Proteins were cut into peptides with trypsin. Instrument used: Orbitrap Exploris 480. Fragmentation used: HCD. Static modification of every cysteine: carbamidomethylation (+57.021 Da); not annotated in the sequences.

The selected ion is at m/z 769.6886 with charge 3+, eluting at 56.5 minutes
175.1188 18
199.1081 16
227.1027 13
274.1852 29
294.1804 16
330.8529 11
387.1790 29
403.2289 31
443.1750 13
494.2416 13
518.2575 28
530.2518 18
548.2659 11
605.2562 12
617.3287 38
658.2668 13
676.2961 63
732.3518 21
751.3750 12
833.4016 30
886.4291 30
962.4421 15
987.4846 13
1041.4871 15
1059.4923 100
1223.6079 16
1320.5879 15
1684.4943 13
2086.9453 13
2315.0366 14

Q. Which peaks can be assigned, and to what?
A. y1+ 175.1188, internal-TP 199.1081, internal-PE 227.1027, y2+ 274.1852, b7++ 387.1790, y3+ 403.2289, internal-PETD 443.1750, b9++ 494.2416, y4+ 518.2575, y9++ 530.2518, b5+ 605.2562, y5+ 617.3287, b6+ 676.2961, y6+ 732.3518, y7+ 833.4016, b8+ 886.4291, y8+ 962.4421, b9+ 987.4846, y9-H2O+ 1041.4871, y9+ 1059.4923, y11+ 1320.5879

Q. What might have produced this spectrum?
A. KVM(ox)DDAPLTCTPETDVN(deam)EVR
How sure: 99%

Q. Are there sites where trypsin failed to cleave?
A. 1 missed, following K1.